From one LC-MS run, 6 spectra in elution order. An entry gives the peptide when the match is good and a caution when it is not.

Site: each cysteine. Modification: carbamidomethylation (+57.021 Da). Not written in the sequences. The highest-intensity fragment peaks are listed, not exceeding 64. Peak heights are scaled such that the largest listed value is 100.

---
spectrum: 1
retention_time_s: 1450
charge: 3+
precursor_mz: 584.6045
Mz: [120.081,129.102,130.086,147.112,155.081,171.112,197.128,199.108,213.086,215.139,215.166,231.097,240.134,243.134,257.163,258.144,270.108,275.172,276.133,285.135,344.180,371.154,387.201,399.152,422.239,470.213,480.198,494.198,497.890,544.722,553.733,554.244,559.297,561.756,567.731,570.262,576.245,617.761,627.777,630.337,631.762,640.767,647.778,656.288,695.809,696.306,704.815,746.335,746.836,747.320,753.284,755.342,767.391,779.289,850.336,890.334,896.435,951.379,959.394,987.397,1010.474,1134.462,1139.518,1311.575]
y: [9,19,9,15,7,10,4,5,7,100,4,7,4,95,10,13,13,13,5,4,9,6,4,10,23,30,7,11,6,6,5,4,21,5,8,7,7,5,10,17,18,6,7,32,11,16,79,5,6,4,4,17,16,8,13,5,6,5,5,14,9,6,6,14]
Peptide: LETPGDENEHAHFQK (prob. 99%)
Formula: C75H110N22O27
Share of listed intensity explained: 80%
Cleavage: one end was not made by the enzyme
Order not shown by the fragments: L1-E2
Labelled peaks:
a2: 215.139
b2: 243.134
y12 2+: 704.815
y11 2+: 656.288
y12 3+: 470.213
y3: 422.239
y4: 559.297
y1-H2O: 129.102
y5: 630.337
y13 2+: 755.342
y12-NH3 2+: 696.306
y6: 767.391
y1: 147.112
y11: 1311.575
int. PGD: 270.108
y2-NH3: 258.144
y2: 275.172
y12-H2O 2+: 695.809
int. TP-CO: 171.112
y10 2+: 627.777
int. PGDE: 399.152
b3: 344.180
y8: 1010.474
Imm-F: 120.081
y1-NH3: 130.086
int. ET-H2O: 213.086
y11-NH3 2+: 647.778
int. PG: 155.081
y9 2+: 570.262
int. ET: 231.097
y9: 1139.518
y7: 896.435
int. TPGD: 371.154
y13-H2O 2+ 13C: 746.836
int. FQ: 276.133
y9-NH3 2+: 561.756
y13-H2O 2+: 746.335
int. TP: 199.108
int. HF: 285.135

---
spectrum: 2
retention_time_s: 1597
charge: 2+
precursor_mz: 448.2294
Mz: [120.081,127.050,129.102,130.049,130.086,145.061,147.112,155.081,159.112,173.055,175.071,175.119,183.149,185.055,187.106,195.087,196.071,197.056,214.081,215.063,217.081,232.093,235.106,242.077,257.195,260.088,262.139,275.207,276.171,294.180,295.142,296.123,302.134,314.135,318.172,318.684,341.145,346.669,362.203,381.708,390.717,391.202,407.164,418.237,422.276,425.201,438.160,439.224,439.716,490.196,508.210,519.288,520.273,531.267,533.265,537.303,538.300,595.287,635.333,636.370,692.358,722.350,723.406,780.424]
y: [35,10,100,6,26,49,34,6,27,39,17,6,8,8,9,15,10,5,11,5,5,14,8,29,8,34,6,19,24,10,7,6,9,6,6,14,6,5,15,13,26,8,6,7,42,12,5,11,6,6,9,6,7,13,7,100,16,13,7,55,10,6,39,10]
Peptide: DGSVDFKK (prob. 99%)
Formula: C39H62N10O14
Share of listed intensity explained: 72%
Cleavage: one end was not made by the enzyme
Order not shown by the fragments: none
Labelled peaks:
y1-H2O: 129.102
y4: 537.303
y5: 636.370
a2: 145.061
y3: 422.276
y6: 723.406
b2: 173.055
Imm-F: 120.081
y1: 147.112
b3: 260.088
b3-H2O: 242.077
int. SV-CO: 159.112
y1-NH3: 130.086
y7 2+: 390.717
int. FK: 276.171
y2: 275.207
y6 2+: 362.203
a3: 232.093
y7-H2O 2+: 381.708
prec-H2O 2+: 439.224
y7: 780.424
int. SV: 187.106
int. SVD: 302.134
y2-H2O: 257.195
y4-NH3: 520.273
y4-H2O: 519.288
b4-H2O: 341.145
prec-NH3 2+: 439.716

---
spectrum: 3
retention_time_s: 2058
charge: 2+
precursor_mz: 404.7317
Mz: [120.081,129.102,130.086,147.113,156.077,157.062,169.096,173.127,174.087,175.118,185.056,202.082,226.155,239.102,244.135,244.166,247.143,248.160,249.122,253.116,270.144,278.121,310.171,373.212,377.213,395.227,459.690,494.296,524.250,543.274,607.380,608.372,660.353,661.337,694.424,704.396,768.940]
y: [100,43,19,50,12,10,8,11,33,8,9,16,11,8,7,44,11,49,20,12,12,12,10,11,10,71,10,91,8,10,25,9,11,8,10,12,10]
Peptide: NSIVFTK (prob. 99%)
Formula: C37H61N9O11
Share of listed intensity explained: 66%
Cleavage: one end was not made by the enzyme
Order not shown by the fragments: N1-S2
Labelled peaks:
Imm-F: 120.081
y4: 494.296
y3: 395.227
y1: 147.113
y2: 248.160
y1-H2O: 129.102
a2: 174.087
y5: 607.380
int. FT: 249.122
y1-NH3: 130.086
b2: 202.082
int. VF: 247.143
b2-NH3: 185.056

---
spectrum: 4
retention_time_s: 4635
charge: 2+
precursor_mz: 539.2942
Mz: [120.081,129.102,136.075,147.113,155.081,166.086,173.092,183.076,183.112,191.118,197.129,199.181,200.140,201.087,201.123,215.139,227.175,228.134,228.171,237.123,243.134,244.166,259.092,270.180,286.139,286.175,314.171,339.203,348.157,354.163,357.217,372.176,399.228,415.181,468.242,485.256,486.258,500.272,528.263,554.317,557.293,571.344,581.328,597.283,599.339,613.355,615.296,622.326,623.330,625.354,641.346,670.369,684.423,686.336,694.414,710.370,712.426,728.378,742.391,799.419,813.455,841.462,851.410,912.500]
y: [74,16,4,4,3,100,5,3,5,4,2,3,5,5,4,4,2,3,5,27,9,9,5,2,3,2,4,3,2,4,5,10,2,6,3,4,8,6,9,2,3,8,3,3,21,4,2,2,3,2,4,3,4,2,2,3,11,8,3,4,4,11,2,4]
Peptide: VKEEIIEAF (prob. 99%)
Formula: C50H80N10O16
Share of listed intensity explained: 71%
Cleavage: one end was not made by the enzyme
Order not shown by the fragments: V1-K2
Labelled peaks:
y1: 166.086
Imm-F: 120.081
y2: 237.123
b5: 599.339
b6: 712.426
b7: 841.462
int. EEI: 372.176
int. EI: 243.134
b4: 486.258
a5: 571.344
int. KEEI: 500.272
int. EE: 259.092
int. EA-CO: 173.092
b3: 357.217
int. EA: 201.087
b2: 228.171
int. EEI-H2O: 354.163
int. EI-CO: 215.139
int. IEA: 314.171
b8: 912.500
int. EA-H2O: 183.076
int. II-CO: 199.181
b4-H2O: 468.242
b5-H2O: 581.328
b3-H2O: 339.203
b6-H2O: 694.414
int. II: 227.175
y3-H2O: 348.157

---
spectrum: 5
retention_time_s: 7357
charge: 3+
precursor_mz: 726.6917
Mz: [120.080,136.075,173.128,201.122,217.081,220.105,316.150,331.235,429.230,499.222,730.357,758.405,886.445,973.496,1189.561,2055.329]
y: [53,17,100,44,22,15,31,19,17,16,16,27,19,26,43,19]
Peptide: SIDIENGFISESQYTYALK (prob. 90%)
Formula: C98H148N22O34
Share of listed intensity explained: 82%
Cleavage: one end was not made by the enzyme
Order not shown by the fragments: S1-I2, E5-I9, S10-E11, S12-Q13, Y14-Y16, A17-K19
Labelled peaks:
a2: 173.128
Imm-F: 120.080
b2: 201.122
y10: 1189.561
b3: 316.150
y6: 758.405
y8: 973.496
int. SE: 217.081
y3: 331.235
Imm-Y: 136.075
b4: 429.230

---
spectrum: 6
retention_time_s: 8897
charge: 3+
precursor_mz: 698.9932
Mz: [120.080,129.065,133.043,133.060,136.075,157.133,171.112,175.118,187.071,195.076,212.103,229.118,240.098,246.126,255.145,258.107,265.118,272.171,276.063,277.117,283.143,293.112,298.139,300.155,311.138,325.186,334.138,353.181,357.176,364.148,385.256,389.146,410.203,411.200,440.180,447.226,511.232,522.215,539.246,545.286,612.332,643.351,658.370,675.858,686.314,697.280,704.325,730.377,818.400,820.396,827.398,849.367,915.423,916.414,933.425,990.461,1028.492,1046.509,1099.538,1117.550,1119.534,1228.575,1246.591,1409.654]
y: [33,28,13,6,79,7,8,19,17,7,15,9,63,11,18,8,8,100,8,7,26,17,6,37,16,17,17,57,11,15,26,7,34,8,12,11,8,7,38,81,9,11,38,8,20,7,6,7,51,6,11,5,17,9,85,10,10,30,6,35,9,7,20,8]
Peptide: EQLGE[-18.0106]FYEALDCLCIPR (prob. 60%); EQLGEFYE[-18.0106]ALDCLCIPR (prob. 20%); none of these (prob. 20%)
The fragments leave the site open.
Labelled peaks under the best match:
y2: 272.171
y7: 933.425
y4: 545.286
Imm-Y: 136.075
b2-H2O: 240.098
b3-H2O: 353.181
y6: 818.400
b5: 539.246
y5: 658.370
int. ALD: 300.155
y9: 1117.550
b4-H2O: 410.203
Imm-F: 120.080
y8: 1046.509
int. FY-CO: 283.143
y3: 385.256
y10: 1246.591
b6: 686.314
y1: 175.118
y2-NH3: 255.145
int. YE: 293.112
y7-H2O: 915.423
int. FY: 311.138
int. YEA: 364.148
Imm-C(cam): 133.043
int. FYE: 440.180
y8-H2O: 1028.492
int. LD: 229.118
int. YE-CO: 265.118
b2: 258.107
int. LG: 171.112
y11: 1409.654
int. DC: 276.063
int. LDC: 389.146
b5-NH3: 522.215
y10-H2O: 1228.575
y9-H2O: 1099.538

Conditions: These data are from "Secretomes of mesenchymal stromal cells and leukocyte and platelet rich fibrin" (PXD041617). The analysed material came from Homo sapiens. Recorded for this sample: material: L-PRF conditioned medium; extract: conditioned medium, 3 kDa ultrafiltration. The sample was digested using trypsin. Acquisition details: instrument LTQ Orbitrap Elite, fragmentation HCD.